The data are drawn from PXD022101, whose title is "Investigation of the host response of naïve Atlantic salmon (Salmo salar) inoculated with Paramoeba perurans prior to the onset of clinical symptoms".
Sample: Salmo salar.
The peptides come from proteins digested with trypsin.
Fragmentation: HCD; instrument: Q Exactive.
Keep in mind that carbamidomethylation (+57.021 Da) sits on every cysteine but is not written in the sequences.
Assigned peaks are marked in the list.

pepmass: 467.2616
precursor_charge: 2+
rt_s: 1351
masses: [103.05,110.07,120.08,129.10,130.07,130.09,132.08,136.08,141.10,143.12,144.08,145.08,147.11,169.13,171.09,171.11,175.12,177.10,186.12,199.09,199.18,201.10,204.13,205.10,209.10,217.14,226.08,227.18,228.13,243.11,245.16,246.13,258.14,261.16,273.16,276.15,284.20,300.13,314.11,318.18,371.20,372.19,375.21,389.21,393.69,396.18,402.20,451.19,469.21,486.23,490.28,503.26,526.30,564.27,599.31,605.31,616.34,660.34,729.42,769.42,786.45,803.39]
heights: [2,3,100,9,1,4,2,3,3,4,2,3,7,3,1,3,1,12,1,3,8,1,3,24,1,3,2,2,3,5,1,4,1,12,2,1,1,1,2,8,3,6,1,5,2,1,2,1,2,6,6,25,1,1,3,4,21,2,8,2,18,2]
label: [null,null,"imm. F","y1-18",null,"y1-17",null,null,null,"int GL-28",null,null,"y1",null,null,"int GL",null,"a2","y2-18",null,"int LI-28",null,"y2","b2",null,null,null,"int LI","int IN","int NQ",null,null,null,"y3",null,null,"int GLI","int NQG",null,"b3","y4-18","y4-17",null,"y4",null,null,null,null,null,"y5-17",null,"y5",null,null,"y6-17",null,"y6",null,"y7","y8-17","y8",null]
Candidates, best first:
  FGLINQGGK (firm)
Modified residues: none | Chemical formula: C42H68N12O12 | Calculated mass: 932.5080 Da | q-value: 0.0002 | Protein's organism: Salmo salar | Observed mass: 932.509 Da | Stretches of unproven order: none